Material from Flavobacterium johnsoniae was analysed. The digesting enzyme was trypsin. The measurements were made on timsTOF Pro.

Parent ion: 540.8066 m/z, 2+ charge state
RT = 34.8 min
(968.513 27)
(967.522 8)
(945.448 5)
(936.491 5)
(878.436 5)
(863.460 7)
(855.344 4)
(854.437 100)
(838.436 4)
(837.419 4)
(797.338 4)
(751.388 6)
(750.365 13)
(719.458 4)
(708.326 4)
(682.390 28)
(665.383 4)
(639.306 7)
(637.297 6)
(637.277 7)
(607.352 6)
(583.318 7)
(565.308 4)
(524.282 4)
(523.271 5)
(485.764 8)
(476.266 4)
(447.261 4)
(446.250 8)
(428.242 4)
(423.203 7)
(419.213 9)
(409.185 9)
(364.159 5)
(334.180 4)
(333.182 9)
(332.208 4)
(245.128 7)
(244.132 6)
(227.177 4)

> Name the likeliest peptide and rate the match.
- IIGDVHLDAK (confidence 99%)

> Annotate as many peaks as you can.
b2	227.177
y3	333.182
int. GDVH	409.185
y8-NH3++	419.213
y5-H2O	565.308
y5	583.318
y6	682.390
y8-NH3	837.419
y8	854.437
b8	863.460
y9	967.522

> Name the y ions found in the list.
y3, y5, y6, y8 and y9.

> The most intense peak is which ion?
m/z 854.437 is labelled y8, which refers to the last 8 residues (GDVHLDAK), charge 1+.

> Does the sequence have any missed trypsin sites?
None present.

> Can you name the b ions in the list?
b2 and b8.